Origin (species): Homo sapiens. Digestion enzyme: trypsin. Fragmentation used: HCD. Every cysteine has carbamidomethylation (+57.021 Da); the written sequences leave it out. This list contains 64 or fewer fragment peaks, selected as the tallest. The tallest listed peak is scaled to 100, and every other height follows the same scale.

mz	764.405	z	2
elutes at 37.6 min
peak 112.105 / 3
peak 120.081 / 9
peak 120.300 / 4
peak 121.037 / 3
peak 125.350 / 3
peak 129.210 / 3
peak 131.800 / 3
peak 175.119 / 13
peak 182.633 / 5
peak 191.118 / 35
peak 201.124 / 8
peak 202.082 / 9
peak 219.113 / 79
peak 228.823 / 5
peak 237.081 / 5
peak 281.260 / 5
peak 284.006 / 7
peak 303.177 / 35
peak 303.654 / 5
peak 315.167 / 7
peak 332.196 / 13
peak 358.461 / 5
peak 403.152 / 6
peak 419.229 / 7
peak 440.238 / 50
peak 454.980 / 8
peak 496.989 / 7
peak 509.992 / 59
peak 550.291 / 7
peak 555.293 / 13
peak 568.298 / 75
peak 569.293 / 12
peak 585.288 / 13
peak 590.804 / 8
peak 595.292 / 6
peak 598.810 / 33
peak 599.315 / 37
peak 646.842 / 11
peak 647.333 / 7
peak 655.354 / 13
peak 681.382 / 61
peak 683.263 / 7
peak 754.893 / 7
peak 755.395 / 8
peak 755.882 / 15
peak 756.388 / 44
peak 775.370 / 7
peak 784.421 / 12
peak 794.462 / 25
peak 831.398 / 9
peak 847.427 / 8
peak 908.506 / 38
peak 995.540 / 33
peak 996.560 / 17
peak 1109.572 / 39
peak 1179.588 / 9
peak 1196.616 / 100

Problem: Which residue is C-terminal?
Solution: R, that is, arginine.

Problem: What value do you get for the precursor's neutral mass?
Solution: It comes to 1526.795 Da, via (m/z − 1.00728) × 2.

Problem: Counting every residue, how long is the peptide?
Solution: A total of 13 residues.

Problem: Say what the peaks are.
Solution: 175.119 = y1; 303.177 = y2; 440.238 = y3; 568.298 = y4; 681.382 = y5; 794.462 = y6; 908.506 = y7; 995.540 = y8; 1109.572 = y9; 555.293 = y9^2+; 1196.616 = y10; 598.810 = y10^2+; 655.354 = y11^2+; 219.113 = b2; 332.196 = b3; 419.229 = b4; 847.427 = b8; 1179.588 = y10-NH3; 646.842 = y11-NH3^2+; 191.118 = a2; 755.395 = precursor-H2O^2+; 755.882 = precursor-NH3^2+; 201.124 = int. IS; 202.082 = int. SN; 315.167 = int. ISN; 120.081 = imm. F; 599.315 = y10^2+ isotope

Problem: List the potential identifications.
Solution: AFISNSNLIQHQR (confidence 99%)

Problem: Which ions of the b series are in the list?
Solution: b2, b3, b4 and b8.

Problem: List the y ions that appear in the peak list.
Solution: y1, y2, y3, y4, y5, y6, y7, y8, y9, y10 and y11.

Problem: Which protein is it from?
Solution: Zinc finger protein 571 (ZNF571, Q7Z3V5), residues 399 to 411.